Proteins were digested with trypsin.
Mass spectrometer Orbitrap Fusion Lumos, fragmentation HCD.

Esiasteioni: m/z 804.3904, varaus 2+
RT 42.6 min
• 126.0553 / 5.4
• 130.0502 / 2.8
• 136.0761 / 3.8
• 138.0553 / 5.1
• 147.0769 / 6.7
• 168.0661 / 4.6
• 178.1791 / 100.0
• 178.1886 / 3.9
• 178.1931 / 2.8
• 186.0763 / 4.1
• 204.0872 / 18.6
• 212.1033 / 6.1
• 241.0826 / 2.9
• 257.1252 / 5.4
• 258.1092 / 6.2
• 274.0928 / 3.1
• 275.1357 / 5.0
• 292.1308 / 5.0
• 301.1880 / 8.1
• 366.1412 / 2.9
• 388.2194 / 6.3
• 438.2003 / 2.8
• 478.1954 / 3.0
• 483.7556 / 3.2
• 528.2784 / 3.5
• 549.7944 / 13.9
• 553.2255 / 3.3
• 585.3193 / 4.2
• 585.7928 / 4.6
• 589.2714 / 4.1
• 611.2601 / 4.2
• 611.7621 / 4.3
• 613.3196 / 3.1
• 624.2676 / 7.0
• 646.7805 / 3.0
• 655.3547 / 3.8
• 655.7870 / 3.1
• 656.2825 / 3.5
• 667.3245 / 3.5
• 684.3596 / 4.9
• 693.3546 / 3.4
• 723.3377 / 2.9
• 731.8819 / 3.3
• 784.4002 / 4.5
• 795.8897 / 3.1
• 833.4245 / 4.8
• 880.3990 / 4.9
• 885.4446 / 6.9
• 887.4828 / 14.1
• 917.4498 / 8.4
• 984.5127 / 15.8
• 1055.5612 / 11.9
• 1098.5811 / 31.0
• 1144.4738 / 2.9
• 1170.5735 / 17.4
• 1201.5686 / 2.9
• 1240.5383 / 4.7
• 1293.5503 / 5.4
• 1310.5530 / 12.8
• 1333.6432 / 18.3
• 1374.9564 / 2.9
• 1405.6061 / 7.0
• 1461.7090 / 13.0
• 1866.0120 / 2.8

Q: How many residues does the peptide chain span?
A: 14 amino acid residues.

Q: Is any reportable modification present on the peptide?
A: No reportable modification.

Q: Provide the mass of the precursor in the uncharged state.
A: 1606.766 Da, where the mass equals 2 times (m/z − 1.00728).

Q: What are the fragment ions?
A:
y1+ +Q	147.0769
y2+ +Q	275.1357
y3+ +Y	438.2003
y4+ +D	553.2255
y5+ +A	624.2676
y6+ +V	723.3377
b6+	655.3547
b7+ +E	784.4002
b8+ +T	885.4446
b9+ +V	984.5127
b10+ +A	1055.5612
b10++	528.2784
b11+ +D	1170.5735
b11++	585.7928
b12+ +Y	1333.6432
b12++	667.3245
b13+ +Q	1461.7090
y1-NH3+	130.0502
y2-H2O+	257.1252
y2-NH3+	258.1092
b9-H2O++	483.7556
internal ADYQ	478.1954
imm. Y	136.0761

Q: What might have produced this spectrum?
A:
1) RVEAAQETVADYQQ (0.99)

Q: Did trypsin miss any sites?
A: It contains 1, located after R1.

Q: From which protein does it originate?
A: Dynactin subunit 1 (DCTN1, P35458, Gallus gallus), residues 495 to 508 (not unique: other genes encoding it, 3).

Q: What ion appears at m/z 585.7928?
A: The annotation at m/z 585.7928 is b11++, which stands for the first 11 residues (RVEAAQETVAD), charge 2+.